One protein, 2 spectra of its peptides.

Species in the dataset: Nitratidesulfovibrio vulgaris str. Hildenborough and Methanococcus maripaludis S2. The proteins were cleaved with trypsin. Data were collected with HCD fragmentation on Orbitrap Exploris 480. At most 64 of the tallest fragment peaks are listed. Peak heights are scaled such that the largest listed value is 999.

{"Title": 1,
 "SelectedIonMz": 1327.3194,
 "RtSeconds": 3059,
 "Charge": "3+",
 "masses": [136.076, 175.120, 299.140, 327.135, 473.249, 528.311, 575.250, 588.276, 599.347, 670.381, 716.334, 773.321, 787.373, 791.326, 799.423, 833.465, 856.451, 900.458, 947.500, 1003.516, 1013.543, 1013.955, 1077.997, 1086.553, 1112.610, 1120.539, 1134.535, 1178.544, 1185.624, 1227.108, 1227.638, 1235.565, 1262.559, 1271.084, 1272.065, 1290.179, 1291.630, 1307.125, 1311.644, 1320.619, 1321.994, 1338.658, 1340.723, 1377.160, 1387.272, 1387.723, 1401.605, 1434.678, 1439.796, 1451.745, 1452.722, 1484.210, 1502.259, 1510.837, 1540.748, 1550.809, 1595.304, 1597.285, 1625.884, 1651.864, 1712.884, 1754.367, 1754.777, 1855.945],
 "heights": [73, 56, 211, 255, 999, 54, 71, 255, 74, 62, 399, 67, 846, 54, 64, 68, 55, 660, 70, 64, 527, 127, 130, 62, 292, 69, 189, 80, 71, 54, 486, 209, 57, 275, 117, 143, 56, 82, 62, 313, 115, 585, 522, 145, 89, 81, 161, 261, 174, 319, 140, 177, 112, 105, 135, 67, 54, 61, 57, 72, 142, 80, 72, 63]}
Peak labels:
473.249,y4
787.373,y7
900.458,y8
1013.543,y9
1340.723,y12
1227.638,y11
716.334,y6
1451.745,y27++
1320.619,b24++
1112.610,y10
1271.084,b23++
1434.678,b26++
588.276,y5
327.135,b2
299.140,a2
1235.565,b22++
1134.535,b20++
1484.210,b27++
1439.796,y13
1401.605,b12
1377.160,b25++
1290.179,y24++
1712.884,y16
1540.748,b28++
1077.997,b19++
1013.955,b18++
1502.259,y28++
1510.837,y14
1754.367,b32++
136.076,imm. Y
575.250,b4
773.321,b6-H2O
1597.285,b29++
1262.559,b23-NH3++
175.120,y1
1595.304,y30++
791.326,b6
Top hit: YYFTSESVTEGHPDKVADQISDAVLDVLLAQDPNSR (0.99)
Likely interfering peptide: ATEILAAEGFTVLPYMNPDLYVAR (2+), giving b6 599.347, b7 670.381, b8 799.423, b9 856.451, y8 947.500, b10 1003.516, y11 1338.658, y13 1550.809, y14 1651.864, y16 1855.945

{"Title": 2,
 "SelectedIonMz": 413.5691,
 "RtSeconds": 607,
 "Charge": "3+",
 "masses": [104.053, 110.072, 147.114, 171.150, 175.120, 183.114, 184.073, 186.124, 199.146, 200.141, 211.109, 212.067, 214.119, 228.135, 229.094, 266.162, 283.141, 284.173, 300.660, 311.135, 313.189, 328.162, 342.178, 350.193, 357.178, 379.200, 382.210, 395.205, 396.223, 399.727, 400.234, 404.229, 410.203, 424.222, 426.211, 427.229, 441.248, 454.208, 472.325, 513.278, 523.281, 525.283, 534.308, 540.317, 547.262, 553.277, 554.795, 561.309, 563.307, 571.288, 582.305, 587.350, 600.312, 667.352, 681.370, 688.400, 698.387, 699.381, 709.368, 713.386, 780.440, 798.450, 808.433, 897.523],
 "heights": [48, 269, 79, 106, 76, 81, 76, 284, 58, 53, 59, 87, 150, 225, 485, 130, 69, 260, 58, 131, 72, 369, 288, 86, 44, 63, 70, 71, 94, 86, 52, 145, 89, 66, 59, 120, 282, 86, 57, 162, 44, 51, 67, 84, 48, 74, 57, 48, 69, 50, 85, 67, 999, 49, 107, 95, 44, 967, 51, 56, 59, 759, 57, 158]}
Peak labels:
600.312,y5
699.381,y6
798.450,y7
229.094,NN internal
328.162,NNV internal
342.178,b3
186.124,NV-CO internal
441.248,b4
110.072,imm. H
284.173,y2
228.135,b2
513.278,y4
897.523,y8
214.119,NV internal
266.162,y2-H2O
427.229,NNVV internal
681.370,y6-H2O
171.150,VV-CO internal
399.727,y7++
454.208,STQH internal
350.193,y6++
582.305,y5-H2O
540.317,b5
147.114,y1
313.189,NVV internal
395.205,y3-NH3
563.307,y10++
424.222,b4-NH3
211.109,b2-NH3
780.440,y7-H2O
300.660,y5++
199.146,VV internal
554.795,y10-NH3++
200.141,a2
Top hit: INNVVVSTQHK (0.99)

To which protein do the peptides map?
S-adenosylmethionine synthase (metK, Q729A3, Nitratidesulfovibrio vulgaris).

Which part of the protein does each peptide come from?
YYFTSESVTEGHPDKVADQISDAVLDVLLAQDPNSR (8-43), INNVVVSTQHK (185-195).

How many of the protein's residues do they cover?
Covered: 47 of 391 residues = 12%.